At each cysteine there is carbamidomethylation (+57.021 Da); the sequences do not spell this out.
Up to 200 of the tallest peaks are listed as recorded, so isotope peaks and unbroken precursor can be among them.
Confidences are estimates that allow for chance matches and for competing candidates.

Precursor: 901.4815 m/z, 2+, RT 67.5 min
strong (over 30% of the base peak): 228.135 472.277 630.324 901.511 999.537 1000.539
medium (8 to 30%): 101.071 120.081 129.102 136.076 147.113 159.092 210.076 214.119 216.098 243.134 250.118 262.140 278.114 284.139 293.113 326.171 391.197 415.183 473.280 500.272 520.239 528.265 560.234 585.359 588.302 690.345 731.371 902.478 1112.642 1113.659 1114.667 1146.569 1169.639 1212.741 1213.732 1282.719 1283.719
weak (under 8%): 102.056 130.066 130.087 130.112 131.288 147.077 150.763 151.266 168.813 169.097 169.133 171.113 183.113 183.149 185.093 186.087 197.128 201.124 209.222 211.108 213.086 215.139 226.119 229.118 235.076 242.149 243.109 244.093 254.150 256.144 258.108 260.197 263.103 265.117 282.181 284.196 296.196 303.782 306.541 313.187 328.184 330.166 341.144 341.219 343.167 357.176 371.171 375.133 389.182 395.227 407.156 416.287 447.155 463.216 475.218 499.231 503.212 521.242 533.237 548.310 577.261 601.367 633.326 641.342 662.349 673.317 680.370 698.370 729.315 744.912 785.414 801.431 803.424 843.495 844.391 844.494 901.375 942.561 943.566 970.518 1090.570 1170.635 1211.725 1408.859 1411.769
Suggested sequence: LNYELGIPTSEIPLDK
Posterior probability: 99%
Molecular formula: C82H132N18O27 | Theoretical neutral mass: 1800.9509 Da | Intensity explained: 52% | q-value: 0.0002 | From protein: isopentenyl-diphosphate Delta-isomerase (LOC116302803, A0A6P8IMK7) | Location: 144-159 | Residues whose order the peaks leave open: L1-N2, P8-T9, S10-E11, P13-L14
Assigned peaks: y1 = 147.113; y2 = 262.140; y4 = 472.277; y5 = 585.359; y7 = 801.431; y9 = 999.537; y9++ = 500.272; y11 = 1169.639; y12 = 1282.719; y13 = 1411.769; b2 = 228.135; b3 = 391.197; b4 = 520.239; b5 = 633.326; b6 = 690.345; b7 = 803.424; y1-H2O = 129.102; y1-NH3 = 130.087; b2-NH3 = 211.108; b4-NH3 = 503.212; b6-NH3 = 673.317; b7-H2O = 785.414; a6 = 662.349; int. LG = 171.113; int. LD-CO = 201.124; int. EL-CO = 215.139; int. LD = 229.118; int. EL = 243.134; int. NY-CO = 250.118; int. YE-CO = 265.117; int. NY = 278.114; int. LGI = 284.196; int. YE = 293.113; int. PLD = 326.171; int. SEI = 330.166; int. NYE = 407.156; int. PTSE = 415.183; int. YELG = 463.216; int. PTSEI = 528.265; imm. E = 102.056; imm. Y = 136.076; y4 iso1 = 473.280; b4 iso1 = 521.242; y9 iso1 = 1000.539; y11 iso1 = 1170.635; y12 iso1 = 1283.719

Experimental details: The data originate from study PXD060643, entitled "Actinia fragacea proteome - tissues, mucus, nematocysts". Sample organism: Actinia fragacea. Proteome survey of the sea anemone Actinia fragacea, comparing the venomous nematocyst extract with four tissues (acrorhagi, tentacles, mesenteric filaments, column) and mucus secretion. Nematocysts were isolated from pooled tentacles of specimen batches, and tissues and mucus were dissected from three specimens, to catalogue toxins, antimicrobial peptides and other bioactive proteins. Sample conditions: extract: SDT buffer protein extract, trypsin digest. Proteins were cut into peptides with trypsin. Tandem mass spectra were obtained on Q Exactive HF by means of HCD fragmentation.